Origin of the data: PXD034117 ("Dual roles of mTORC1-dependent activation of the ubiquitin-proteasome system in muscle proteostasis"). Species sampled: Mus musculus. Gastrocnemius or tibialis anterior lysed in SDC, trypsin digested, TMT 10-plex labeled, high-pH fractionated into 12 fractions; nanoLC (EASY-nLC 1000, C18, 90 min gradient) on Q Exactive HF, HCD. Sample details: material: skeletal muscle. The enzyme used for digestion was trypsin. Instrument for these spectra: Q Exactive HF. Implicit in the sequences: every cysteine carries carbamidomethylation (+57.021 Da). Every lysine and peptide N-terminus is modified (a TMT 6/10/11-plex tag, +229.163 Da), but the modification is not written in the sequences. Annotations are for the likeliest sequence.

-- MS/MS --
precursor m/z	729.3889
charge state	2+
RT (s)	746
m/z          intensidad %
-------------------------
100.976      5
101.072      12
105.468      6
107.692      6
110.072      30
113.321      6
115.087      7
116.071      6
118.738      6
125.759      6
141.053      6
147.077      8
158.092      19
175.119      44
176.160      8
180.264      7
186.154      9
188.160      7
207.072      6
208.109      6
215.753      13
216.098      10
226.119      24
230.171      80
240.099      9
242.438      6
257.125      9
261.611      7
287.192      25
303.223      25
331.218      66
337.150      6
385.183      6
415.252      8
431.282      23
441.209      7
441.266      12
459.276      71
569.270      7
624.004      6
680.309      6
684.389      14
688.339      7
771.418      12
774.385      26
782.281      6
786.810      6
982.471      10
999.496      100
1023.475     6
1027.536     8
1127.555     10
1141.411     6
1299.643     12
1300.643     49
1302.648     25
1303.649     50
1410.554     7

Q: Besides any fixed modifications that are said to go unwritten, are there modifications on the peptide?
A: No reportable modification.

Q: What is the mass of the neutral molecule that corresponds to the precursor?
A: A neutral mass of 1456.763 Da follows from (m/z − 1.00728) × 2.

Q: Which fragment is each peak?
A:
101.072 imm(Q)
158.092 y1-NH3
175.119 y1
216.098 int(QS)
226.119 int(QP)
230.171 tag ion
257.125 int(QQ)
303.223 a1
331.218 b1
385.183 int(QQQ)
431.282 a2
441.209 int(QPQS)
441.266 b2-H2O
459.276 b2
569.270 int(PQSQQ)
684.389 b4
771.418 b5
774.385 y6
982.471 y8-NH3
999.496 y8
1027.536 b7
1127.555 y9

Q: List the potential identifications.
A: {"TQPQSQQQQR": 0.99}

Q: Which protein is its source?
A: Cytoplasmic polyadenylation element-binding protein 3 (Cpeb3, Q7TN99), residues 12 to 21.